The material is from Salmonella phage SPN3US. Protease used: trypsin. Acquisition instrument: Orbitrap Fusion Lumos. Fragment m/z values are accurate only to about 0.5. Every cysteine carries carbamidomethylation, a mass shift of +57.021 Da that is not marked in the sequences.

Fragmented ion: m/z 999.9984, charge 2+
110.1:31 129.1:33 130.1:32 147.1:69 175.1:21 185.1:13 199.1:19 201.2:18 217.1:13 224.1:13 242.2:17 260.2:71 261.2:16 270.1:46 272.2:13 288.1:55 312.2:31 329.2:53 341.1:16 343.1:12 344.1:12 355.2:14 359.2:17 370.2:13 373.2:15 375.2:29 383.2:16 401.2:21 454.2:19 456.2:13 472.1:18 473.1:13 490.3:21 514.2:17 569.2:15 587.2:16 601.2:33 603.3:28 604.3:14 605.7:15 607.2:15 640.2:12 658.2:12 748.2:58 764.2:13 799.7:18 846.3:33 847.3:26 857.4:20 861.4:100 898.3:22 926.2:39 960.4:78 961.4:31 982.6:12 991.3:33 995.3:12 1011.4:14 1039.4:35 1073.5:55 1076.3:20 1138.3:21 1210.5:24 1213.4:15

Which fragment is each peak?
immonium H = 110.1, y1 = 175.1, y3 = 329.2, b4 = 343.1, b5-18 = 454.2, b5 = 472.1, y5 = 514.2, b6-18 = 569.2, b6 = 587.2, y6 = 601.2, y11(2+) = 605.7, y7 = 748.2, y16(2+) = 857.4, y8 = 861.4, a9 = 898.3, b9 = 926.2, y9 = 960.4, y9 M+1 = 961.4, parent-18(2+) = 991.3, a10 = 1011.4, b10 = 1039.4, y10 = 1073.5, b11 = 1138.3, y11 = 1210.5

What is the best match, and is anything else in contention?
LGDGEDTTHLVIFSGQPGR
Probability: 0.99

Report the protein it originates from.
Uncharacterized protein (SPN3US_0226, G5DEW9), residues 70 to 88.

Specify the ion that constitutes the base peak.
m/z 861.4 is y8: the last 8 residues (IFSGQPGR), charge 1+.

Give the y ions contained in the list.
y1, y3, y5, y6, y7, y8, y9, y10, y11 and y16.